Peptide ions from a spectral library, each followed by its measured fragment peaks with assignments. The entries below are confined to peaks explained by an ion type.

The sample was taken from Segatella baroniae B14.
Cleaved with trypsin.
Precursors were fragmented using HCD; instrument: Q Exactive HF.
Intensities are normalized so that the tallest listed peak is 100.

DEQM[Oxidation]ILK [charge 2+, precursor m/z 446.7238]
[
84.045:39.3 imm E-18
84.081:35.5 imm K-17
86.097:49.2 imm L/I
88.040:63.5 a1
101.071:25.0 imm Q
102.055:18.8 imm E
129.102:68.1 y1-18
130.086:47.6 y1-17
147.113:89.9 y1
217.082:100.0 a2
242.186:5.3 y2-18
245.077:27.1 b2
260.197:41.5 y2
373.135:8.4 b3
373.281:13.7 y3
389.184:5.8 int. QM[Oxidation]I
414.726:4.2 precursor-64^2
456.320:8.4 y4-64
502.162:4.4 b4-18
520.172:14.0 b4
520.315:18.4 y4
584.377:15.1 y5-64
631.351:14.5 y5-17
648.375:20.6 y5
]
Estimated confidence: 0.99

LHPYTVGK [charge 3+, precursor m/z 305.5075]
[
70.066:26.5 imm P
72.081:82.0 imm V
74.061:56.6 y1^2
84.081:48.1 imm K-17
86.097:50.2 imm L/I
101.108:5.2 imm K
110.072:33.5 imm H
129.102:60.4 y1-18
130.086:27.4 y1-17
136.076:16.9 imm Y
147.113:34.0 y1
152.106:2.5 y3^2
157.097:2.8 int. VG
186.123:15.5 y2-18
187.108:9.9 y2-17
204.134:100.0 y2
223.156:14.3 a2
233.129:13.1 int. PY-28
235.118:8.7 int. HP
251.150:77.7 b2
261.124:6.8 int. PY
284.164:2.0 y5^2
303.202:40.4 y3
323.682:3.6 y6-18^2
330.191:3.5 b3-18
344.160:12.9 int. PYT-18
348.203:6.7 b3
362.170:8.1 int. PYT
386.237:2.7 y4-18
392.209:3.2 y7-18^2
401.216:2.5 y7^2
404.250:9.6 y4
483.273:7.3 a4
511.263:11.4 b4
549.300:2.6 y5-18
594.301:6.5 b5-18
612.317:3.6 b5
646.350:3.4 y6-18
]
Estimated confidence: 0.99